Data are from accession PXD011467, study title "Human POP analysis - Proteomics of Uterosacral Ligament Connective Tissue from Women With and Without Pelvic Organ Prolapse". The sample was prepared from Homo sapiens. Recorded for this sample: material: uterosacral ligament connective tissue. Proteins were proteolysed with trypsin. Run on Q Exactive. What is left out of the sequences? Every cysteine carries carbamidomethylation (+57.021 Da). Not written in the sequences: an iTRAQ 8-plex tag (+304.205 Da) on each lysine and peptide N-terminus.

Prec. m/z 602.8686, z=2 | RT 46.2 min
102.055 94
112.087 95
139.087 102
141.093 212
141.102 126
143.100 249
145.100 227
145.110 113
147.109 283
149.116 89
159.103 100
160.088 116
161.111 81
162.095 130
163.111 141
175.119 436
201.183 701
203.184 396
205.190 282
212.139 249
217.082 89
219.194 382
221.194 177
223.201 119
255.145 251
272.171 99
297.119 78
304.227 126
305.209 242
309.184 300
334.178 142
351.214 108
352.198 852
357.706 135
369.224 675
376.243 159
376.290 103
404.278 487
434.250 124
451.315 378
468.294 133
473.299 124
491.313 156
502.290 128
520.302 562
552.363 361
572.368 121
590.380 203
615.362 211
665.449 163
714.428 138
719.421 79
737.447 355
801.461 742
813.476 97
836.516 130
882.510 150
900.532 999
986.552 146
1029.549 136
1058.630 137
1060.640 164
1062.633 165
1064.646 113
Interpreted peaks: 175.119 y1 +R, 272.171 y2 +P, 369.224 y3 +P, 468.294 y4 +V, 615.362 y5 +F, 714.428 y6 +V, 801.461 y7 +S, 404.278 b1 +V, 491.313 b2 +S, 590.380 b3 +V, 737.447 b4 +F, 836.516 b5 +V, 255.145 y2-NH3, 351.214 y3-H2O, 352.198 y3-NH3, 473.299 b2-H2O, 572.368 b3-H2O, 334.178 internal-SVF, 112.087 imm R-NH3
Best candidate: VSVFVPPR, probability 99%
Precursor error: -4.6 ppm
Share of listed intensity explained: 36%
Bond coverage: 7 of 7
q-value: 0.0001